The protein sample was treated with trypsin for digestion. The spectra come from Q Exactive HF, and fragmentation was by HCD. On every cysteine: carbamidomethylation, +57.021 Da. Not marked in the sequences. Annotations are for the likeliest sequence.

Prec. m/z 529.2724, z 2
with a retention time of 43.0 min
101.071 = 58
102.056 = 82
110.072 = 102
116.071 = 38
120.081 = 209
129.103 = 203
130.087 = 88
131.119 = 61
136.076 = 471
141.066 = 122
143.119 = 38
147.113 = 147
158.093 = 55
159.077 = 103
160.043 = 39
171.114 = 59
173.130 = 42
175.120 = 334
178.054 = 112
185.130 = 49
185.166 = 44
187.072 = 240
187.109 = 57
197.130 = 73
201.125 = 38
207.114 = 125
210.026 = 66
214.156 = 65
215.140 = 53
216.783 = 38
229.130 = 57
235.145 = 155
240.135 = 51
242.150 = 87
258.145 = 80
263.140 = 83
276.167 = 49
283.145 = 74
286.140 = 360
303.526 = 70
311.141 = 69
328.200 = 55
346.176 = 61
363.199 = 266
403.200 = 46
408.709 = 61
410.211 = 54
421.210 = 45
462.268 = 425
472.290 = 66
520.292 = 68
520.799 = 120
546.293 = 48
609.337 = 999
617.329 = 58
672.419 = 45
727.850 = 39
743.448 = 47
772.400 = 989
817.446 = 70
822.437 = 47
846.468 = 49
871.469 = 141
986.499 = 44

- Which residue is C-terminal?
  R (arginine).

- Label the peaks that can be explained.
  m/z 175.120: y(1) +R
m/z 276.167: y(2) +T
m/z 363.199: y(3) +S
m/z 462.268: y(4) +V
m/z 609.337: y(5) +F
m/z 772.400: y(6) +Y
m/z 871.469: y(7) +V
m/z 986.499: y(8) +D
m/z 187.072: b(2) +AD
m/z 286.140: b(3) +V
m/z 158.093: y(1)-NH3
m/z 346.176: y(3)-NH3
m/z 159.077: a(2)
m/z 258.145: a(3)
m/z 187.109: VS internal
m/z 235.145: VY-CO internal
m/z 263.140: VY internal
m/z 283.145: YF-CO internal
m/z 311.141: YF internal
m/z 410.211: VYF internal
m/z 120.081: immonium F
m/z 136.076: immonium Y

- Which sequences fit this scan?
  1. ADVYFVSTR (99%)

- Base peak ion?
  The peak at m/z 609.337 is assigned to y(5), which represents the last 5 residues (FVSTR), charge 1+.

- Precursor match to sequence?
  Against the calculated m/z of 529.2693, the error is +5.9 ppm.

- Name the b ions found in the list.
  b2 and b3.